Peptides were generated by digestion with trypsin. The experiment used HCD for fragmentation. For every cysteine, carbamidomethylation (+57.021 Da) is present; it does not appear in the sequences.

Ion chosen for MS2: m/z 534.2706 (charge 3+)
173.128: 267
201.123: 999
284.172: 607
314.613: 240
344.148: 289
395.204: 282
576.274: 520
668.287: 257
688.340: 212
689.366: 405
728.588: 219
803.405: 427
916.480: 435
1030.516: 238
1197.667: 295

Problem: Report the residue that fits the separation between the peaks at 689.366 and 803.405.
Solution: The residue matching the gap of 114.039 is asparagine (N), residue mass 114.043.

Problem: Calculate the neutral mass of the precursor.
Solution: Applying (m/z − 1.00728) × 3 yields 1599.790 Da.

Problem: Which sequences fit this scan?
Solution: IDDINNLNIYEHK
Match confidence: 99%

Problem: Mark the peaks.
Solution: 201.12 -> a2 | 284.17 -> y2 | 344.15 -> b3 | 395.20 -> y3-H2O | 576.27 -> y4 | 668.29 -> b6-NH3 | 689.37 -> y5 | 803.41 -> y6 | 916.48 -> y7 | 1030.52 -> y8

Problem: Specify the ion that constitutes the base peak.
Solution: m/z 201.123 represents a2, namely the first 2 residues (ID), charge 1+, minus CO.

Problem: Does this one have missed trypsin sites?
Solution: Missed sites: 0.

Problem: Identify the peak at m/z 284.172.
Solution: The ion y2 gives the peak at m/z 284.172; it corresponds to the last 2 residues (HK), charge 1+.

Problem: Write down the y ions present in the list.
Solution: y2, y4, y5, y6, y7 and y8.